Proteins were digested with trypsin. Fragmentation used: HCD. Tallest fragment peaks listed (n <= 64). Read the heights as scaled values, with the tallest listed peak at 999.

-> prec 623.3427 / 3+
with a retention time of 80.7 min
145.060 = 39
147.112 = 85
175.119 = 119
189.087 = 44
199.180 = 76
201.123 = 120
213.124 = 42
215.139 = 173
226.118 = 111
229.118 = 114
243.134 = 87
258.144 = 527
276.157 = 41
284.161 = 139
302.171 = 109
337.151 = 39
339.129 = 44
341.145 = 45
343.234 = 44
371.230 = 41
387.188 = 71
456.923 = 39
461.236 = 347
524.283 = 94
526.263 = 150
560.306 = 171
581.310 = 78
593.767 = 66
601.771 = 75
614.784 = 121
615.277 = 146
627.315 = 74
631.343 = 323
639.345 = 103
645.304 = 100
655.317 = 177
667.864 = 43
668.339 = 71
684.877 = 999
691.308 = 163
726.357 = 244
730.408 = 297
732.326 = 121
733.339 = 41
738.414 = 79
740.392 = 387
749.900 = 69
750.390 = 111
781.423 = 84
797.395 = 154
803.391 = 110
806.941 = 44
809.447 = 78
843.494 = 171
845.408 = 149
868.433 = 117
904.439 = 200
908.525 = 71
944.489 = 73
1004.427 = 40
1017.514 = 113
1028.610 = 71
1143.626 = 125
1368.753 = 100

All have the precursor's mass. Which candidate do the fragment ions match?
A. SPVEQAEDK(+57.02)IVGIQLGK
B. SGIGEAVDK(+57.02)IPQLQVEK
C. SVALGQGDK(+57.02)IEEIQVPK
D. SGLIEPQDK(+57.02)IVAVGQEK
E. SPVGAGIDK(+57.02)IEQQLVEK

Option D, SGLIEPQDK(+57.02)IVAVGQEK. Matched b and y ions: 3 for A, 4 for B, 4 for C, 14 for D and 3 for E.

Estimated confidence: 90%
Peak assignments: 145.060 = b2+, 147.112 = y1+, 215.139 = internal-IE-CO, 226.118 = internal-PQ, 243.134 = internal-IE, 258.144 = b3+, 276.157 = y2+, 341.145 = internal-PQD, 343.234 = a4+, 371.230 = b4+, 387.188 = y3-NH3+, 461.236 = y4+, 526.263 = internal-PQDK(+57.02), 560.306 = y5+, 631.343 = y6+, 639.345 = internal-PQDK(+57.02)I, 684.877 = y12++, 730.408 = y7+, 738.414 = internal-PQDK(+57.02)IV, 740.392 = y13-H2O++, 843.494 = y8+, 1028.610 = y9+, 1143.626 = y10+, 1368.753 = y12+